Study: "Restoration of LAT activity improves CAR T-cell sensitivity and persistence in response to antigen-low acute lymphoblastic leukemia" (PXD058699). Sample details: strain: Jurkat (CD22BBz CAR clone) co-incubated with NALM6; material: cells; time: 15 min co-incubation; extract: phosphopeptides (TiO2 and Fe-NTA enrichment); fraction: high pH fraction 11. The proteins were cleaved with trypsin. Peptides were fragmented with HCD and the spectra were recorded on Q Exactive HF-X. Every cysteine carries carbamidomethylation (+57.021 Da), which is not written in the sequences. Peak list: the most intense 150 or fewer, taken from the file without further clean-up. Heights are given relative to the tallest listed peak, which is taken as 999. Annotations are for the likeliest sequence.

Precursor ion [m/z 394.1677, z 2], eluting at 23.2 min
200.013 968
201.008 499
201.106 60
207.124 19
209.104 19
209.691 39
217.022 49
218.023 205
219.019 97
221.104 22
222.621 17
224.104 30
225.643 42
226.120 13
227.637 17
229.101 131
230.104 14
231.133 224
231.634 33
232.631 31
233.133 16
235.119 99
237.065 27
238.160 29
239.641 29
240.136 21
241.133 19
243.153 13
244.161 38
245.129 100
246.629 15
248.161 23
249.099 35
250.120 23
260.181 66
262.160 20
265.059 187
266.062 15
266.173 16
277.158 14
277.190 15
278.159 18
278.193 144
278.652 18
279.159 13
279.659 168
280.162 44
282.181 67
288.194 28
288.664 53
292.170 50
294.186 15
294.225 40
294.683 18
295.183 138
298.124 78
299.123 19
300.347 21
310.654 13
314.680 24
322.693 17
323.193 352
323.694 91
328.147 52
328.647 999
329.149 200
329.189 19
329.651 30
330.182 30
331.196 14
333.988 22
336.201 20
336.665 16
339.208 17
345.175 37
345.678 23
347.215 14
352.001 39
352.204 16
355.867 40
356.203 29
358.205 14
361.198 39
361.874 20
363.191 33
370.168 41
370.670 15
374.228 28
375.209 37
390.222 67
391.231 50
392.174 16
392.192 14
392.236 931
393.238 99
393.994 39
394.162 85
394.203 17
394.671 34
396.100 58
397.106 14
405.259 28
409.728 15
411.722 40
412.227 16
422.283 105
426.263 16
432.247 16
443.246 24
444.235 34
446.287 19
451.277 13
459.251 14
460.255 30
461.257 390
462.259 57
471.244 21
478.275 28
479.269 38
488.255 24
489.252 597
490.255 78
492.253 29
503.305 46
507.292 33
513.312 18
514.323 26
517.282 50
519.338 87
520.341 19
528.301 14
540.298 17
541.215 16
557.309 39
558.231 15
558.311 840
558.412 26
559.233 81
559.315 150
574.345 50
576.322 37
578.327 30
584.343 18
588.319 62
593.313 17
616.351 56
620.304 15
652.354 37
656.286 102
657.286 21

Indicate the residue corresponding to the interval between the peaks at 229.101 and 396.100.
Subtraction gives 166.999, which matches the residue mass of serine (S) with phosphorylation (166.998).

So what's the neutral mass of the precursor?
786.321 Da, the result of (m/z minus 1.00728) times 2.

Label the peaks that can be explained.
y2 +GR[Label:13C(6)] at 238.16, y3 +G at 295.18, y4 +P at 392.24, y5 +S[Phospho] at 559.23, y6 +P at 656.29, y6 2+ at 328.65, b2 +MP at 229.10, b3 +S[Phospho] at 396.10, y3-NH3 at 278.16, y4-H2O at 374.23, y4-NH3 at 375.21, y5-H3PO4 at 461.26, y5-H3PO4 2+ at 231.13, y6-H3PO4 at 558.31, y6-H3PO4 2+ at 279.66, b3-H3PO4 at 298.12, a2 at 201.11, parent-H3PO4 2+ at 345.18, internal PS[Phospho]-CO at 237.07, internal PS[Phospho] at 265.06, b2 isotope at 230.10, y5-H3PO4 2+ isotope at 231.63, internal PS[Phospho] isotope at 266.06, y6-H3PO4 2+ isotope at 280.16, y6 2+ isotope at 329.15, y6 2+ 2nd isotope at 329.65, parent-H3PO4 2+ isotope at 345.68, y4 isotope at 393.24, b3 isotope at 397.11, y5-H3PO4 isotope at 462.26, y6-H3PO4 isotope at 559.32, y6 isotope at 657.29

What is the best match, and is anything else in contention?
MPS[Phospho]PGGR[Label:13C(6)]
Confidence: 99%
Next best: none close

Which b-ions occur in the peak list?
b2 and b3.

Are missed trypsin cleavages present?
The peptide contains none.

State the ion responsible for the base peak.
At m/z 328.647 the ion is y6 2+, which denotes the last 6 residues (PSPGGR), charge 2+.

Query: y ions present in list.
y2, y3, y4, y5 and y6.